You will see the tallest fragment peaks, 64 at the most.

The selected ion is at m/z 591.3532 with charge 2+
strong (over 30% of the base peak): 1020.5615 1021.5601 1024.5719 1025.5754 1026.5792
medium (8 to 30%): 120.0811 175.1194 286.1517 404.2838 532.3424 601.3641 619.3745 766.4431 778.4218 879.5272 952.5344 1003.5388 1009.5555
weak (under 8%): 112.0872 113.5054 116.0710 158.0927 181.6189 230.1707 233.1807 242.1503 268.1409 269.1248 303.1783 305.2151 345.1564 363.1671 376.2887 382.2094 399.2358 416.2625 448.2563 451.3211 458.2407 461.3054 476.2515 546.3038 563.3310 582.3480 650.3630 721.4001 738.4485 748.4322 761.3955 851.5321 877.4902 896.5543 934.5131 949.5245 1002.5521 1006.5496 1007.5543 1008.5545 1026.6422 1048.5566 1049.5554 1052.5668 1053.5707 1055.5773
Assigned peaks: 175.1194 y1; 303.1783 y2; 416.2625 y3; 563.3310 y4; 650.3630 y5; 721.4001 y6; 778.4218 y7; 404.2838 b1; 461.3054 b2; 532.3424 b3; 619.3745 b4; 766.4431 b5; 879.5272 b6; 158.0927 y1-NH3; 286.1517 y2-NH3; 399.2358 y3-NH3; 546.3038 y4-NH3; 761.3955 y7-NH3; 601.3641 b4-H2O; 748.4322 b5-H2O; 376.2887 a1; 738.4485 a5; 851.5321 a6; 582.3480 prec-H2O(2+); 363.1671 int(GASF); 476.2515 int(SFLQ); 112.0872 imm R-NH3; 120.0811 imm F; 305.2151 intact tag
Leading candidate: [TMTpro]-VGASFLQR
Confidence: high
Other possibilities: none
Mods: a TMTpro tag on the N-terminus | Mass error: +2.5 ppm | Share of listed intensity explained: 34% | Bonds covered: 7 of 7 | Protein match: Aspartate aminotransferase, mitochondrial (Got2, P05202) | Protein positions: 140-147 | Species: Mus musculus | Observed mass: 1180.692 Da | Order taken from the database: none

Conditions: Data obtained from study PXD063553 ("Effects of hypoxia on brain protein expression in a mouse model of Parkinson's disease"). The sample derives from Mus musculus. The study tests whether chronic continuous hypoxia (11% oxygen) prevents neurodegeneration in a mouse Parkinson's disease model made by intrastriatal injection of alpha-synuclein preformed fibrils, with alpha-synuclein monomer as the control. Substantia nigra proteomes and phosphoproteomes from four groups (monomer or fibril injection, each under normoxia or hypoxia) were quantified by TMTpro multiplexing. Sample conditions: strain: C57BL/6J; material: substantia nigra; extract: phosphopeptide enrichment (Fe-NTA); method: TMTpro multiplex, Orbitrap LC-MS/MS; mixed conditions: alpha-synuclein monomer or preformed fibril injection, normoxia (21% oxygen) or hypoxia (11% oxygen). Proteins were subjected to digestion with trypsin. The technique used to fragment the peptides was HCD.